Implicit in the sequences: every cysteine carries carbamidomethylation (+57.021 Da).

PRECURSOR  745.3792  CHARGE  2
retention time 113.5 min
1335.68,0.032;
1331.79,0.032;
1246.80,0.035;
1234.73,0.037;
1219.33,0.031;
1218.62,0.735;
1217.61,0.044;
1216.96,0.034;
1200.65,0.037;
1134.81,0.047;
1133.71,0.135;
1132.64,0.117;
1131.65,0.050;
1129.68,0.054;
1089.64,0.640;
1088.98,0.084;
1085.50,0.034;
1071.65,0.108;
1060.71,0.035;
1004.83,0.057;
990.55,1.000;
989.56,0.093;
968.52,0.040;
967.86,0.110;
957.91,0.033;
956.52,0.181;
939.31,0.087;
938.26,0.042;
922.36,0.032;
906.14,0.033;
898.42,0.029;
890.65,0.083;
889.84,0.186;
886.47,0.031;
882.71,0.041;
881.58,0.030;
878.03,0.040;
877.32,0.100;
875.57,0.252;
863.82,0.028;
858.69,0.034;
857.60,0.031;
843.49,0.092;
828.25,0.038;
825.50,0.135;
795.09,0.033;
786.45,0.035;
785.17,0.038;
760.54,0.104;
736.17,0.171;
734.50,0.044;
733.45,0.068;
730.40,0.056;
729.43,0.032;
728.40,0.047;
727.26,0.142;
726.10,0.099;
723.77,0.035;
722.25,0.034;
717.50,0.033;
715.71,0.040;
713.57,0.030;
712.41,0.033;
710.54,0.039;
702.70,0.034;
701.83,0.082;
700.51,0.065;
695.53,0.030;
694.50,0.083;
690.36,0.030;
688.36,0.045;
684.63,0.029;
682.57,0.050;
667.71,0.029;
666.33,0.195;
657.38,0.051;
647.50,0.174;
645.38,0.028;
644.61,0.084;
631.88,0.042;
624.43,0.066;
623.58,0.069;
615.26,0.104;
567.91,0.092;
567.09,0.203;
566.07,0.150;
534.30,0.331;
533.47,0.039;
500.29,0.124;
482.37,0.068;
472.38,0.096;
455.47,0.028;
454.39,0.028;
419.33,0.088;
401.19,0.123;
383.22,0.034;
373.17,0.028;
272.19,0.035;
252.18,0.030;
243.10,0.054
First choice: TGIEVDDLIDYTK(+8.01)
ID confidence: very strong
Calculated mass: 1488.7439 Da
Precursor mass error: -0.0 ppm
Bonds covered: 11 of 12
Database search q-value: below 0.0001
Observed mass: 1488.744 Da
Order not fixed by the main ion series: T1-G2
Fragment assignments: 272.19: b3, 373.17: a4, 383.22: b4-H2O, 401.19: b4, 419.33: y3, 472.38: a5, 482.37: b5-H2O, 500.29: b5, 534.30: y4, 615.26: b6, 647.50: y5, 666.33: y11 2+, 712.41: b7-H2O, 730.40: b7, 760.54: y6, 825.50: b8-H2O, 843.49: b8, 857.60: y7-H2O, 875.57: y7, 956.52: b9, 990.55: y8, 1071.65: b10, 1089.64: y9, 1200.65: y10-H2O, 1218.62: y10, 1234.73: b11, 1331.79: y11, 1335.68: b12

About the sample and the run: The specimen is from Staphylococcus aureus subsp. aureus str. Newman. Protease used: trypsin. MS/MS fragmentation: CID. Fragment tolerance: 0.5 m/z.